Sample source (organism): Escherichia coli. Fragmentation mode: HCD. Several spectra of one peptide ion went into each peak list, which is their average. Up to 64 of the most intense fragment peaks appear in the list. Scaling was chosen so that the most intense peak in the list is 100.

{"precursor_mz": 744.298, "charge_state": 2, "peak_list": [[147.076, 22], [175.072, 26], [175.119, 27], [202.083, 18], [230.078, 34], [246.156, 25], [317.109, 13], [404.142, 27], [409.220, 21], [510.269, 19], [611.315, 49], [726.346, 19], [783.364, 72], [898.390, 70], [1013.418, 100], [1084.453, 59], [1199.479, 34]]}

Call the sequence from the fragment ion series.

The neutral mass is 1486.581 Da for the 2+ precursor at m/z 744.298.

y series (read from the C-terminus; start 19.018, water plus a proton):
y1 175.119: +156.101 = R
y2 246.156: +71.037 = A
y3 409.220: +163.064 = Y
y4 510.269: +101.049 = T
y5 611.315: +101.046 = T
y6 726.346: +115.031 = D
y7 783.364: +57.018 = G
y8 898.390: +115.026 = D
y9 1013.418: +115.028 = D
y10 1084.453: +71.035 = A
y11 1199.479: +115.026 = D
Beyond the last y ion, up to the whole peptide (MH+): 288.11 = an open gap

b series read N-terminus first; origin at a proton (1.007):
b2 175.072: +174.065 = a gap that may be A + C, or S + S (this step gives no order)
b4 404.142: +229.070 = a gap that may be D + N (this step gives no order)

Joining the ladders at b 175.072 and y 1199.479: 114.04 = N

Combined: [174.065]NDADDGDTTYAR. These steps give only the mass of each gap.

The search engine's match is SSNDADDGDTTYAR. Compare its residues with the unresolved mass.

Gap 174.065 -> SS (174.064)
Whole peptide: calculated 1486.581 Da, measured 1486.581.

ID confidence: almost certain
Labelled peaks: 147.076 a2, 175.072 b2, 175.119 y1, 202.083 int SN, 230.078 int ND, 246.156 y2, 317.109 int SND, 404.142 b4, 409.220 y3, 510.269 y4, 611.315 y5, 726.346 y6, 783.364 y7, 898.390 y8, 1013.418 y9, 1084.453 y10, 1199.479 y11